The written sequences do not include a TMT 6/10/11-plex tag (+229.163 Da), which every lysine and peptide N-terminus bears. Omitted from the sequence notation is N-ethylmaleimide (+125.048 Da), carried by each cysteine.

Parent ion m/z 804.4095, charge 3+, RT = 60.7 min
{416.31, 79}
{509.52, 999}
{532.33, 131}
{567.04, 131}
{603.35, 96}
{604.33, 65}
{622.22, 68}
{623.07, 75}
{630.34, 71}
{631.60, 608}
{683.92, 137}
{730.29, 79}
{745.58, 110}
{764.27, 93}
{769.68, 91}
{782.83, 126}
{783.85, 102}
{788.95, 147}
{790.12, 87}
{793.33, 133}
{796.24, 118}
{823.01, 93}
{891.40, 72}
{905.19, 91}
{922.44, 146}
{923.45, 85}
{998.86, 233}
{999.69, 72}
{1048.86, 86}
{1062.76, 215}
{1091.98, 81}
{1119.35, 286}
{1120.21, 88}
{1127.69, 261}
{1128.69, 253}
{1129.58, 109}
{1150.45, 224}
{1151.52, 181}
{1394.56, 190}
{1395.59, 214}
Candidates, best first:
  ADTLYELDEDGNSRAPFIR | confident
Molecular formula: C102[13C]4H164N27[15N]O36 | Intensity explained: 54% | Bond coverage: 11 of 18 | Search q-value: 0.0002 | Protein: GPI ethanolamine phosphate transferase 1 (Pign, Q9R1S3) | Residues whose order the peaks leave open: A1-D2, T3-L4, L7-D8, G11-R14, P16-F17
Assignments: 416.31 b2+; 509.52 y9++; 532.33 y4+; 567.04 y10++; 603.35 y5+; 622.22 y11-H2O++; 630.34 b4+; 745.58 y13++; 793.33 b5+; 891.40 y15++; 905.19 b14++; 922.44 b6+; 923.45 b6+ isotope; 998.86 y17++; 1062.76 b17++; 1119.35 b18++; 1150.45 b8+; 1151.52 b8+ isotope; 1394.56 b10+

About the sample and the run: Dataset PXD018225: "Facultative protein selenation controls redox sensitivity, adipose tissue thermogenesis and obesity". The sample derives from Mus musculus. The peptides result from digestion with trypsin. Instrument: LTQ Orbitrap Velos; fragmentation: CID. Expect fragment mass errors of up to 0.5 m/z.